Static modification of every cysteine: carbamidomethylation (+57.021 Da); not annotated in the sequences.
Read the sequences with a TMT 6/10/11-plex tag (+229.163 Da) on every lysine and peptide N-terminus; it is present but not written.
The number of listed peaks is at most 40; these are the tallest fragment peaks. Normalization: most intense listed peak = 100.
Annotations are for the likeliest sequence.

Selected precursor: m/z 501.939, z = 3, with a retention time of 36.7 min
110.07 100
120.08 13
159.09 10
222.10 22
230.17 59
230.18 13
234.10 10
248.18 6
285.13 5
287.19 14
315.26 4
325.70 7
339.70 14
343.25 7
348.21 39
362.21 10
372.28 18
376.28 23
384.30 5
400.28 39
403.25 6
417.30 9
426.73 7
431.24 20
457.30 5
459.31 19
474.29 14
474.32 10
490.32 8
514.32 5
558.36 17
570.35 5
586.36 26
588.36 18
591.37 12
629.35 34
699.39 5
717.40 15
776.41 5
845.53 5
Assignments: 376.28 [y1 +K] | 287.19 [b1 +G] | 400.28 [b2 +L] | 586.36 [b3 +W] | 362.21 [b4²⁺ +H] | 426.73 [b5²⁺ +E] | 459.31 [y2-CH4SO] | 588.36 [y3-CH4SO] | 717.40 [y4-CH4SO] | 372.28 [a2] | 558.36 [a3] | 110.07 [imm H] | 159.09 [imm W] | 230.17 [whole tag]
Interpretation: GLWHEEM[Oxidation]K
Match probability: 0.99
Matched intensity: 57% | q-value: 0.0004 | Order not shown by the fragments: E6-M7
Likely interfering peptide: LGNDFHTNK (3+, m/z 501.95): 490.32 [y2] | 514.32 [b3] | 591.37 [y3] | 629.35 [b4] | 776.41 [b5]

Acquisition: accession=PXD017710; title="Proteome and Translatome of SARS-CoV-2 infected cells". The sample was obtained from Homo sapiens. Recorded for this sample: run type: fraction series; material: cells; fraction: 5. Digestion protease: trypsin. How were the spectra acquired? On Q Exactive HF, using HCD.